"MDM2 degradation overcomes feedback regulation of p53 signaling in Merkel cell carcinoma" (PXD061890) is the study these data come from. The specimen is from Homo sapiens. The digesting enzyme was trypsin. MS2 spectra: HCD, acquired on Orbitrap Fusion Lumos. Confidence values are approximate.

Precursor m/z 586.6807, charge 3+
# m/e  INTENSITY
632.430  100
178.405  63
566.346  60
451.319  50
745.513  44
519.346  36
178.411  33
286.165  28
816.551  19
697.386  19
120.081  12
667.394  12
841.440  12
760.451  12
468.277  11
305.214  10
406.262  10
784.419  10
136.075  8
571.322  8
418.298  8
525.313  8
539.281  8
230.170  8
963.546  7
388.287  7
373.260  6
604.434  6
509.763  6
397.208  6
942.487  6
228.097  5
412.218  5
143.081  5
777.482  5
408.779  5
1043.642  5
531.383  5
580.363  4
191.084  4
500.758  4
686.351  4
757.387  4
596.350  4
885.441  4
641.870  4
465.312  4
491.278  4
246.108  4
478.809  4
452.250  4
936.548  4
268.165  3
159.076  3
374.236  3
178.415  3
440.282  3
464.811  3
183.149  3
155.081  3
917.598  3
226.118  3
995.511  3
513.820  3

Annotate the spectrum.
- 451.319: y1+ +K(tmtpro)
- 566.346: y2+ +D
- 697.386: y3+ +M
- 784.419: y4+ +S
- 841.440: y5+ +G
- 942.487: y6+ +T
- 406.262: b1+ +(tmtpro)-T
- 519.346: b2+ +L
- 632.430: b3+ +L
- 745.513: b4+ +L
- 816.551: b5+ +A
- 917.598: b6+ +T
- 412.218: y5-H2O++
- 995.511: y7-H2O+
- 1043.642: b8-H2O+
- 604.434: a3+
- 159.076: internal TG
- 228.097: internal TGS-H2O
- 246.108: internal TGS
- 305.214: cleaved tag

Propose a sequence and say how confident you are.
(tmtpro)-TLLLATGSMDK(tmtpro)
Conf.: 99%

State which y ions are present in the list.
y1, y2, y3, y4, y5 and y6.

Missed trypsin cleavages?
Missed cleavages: none.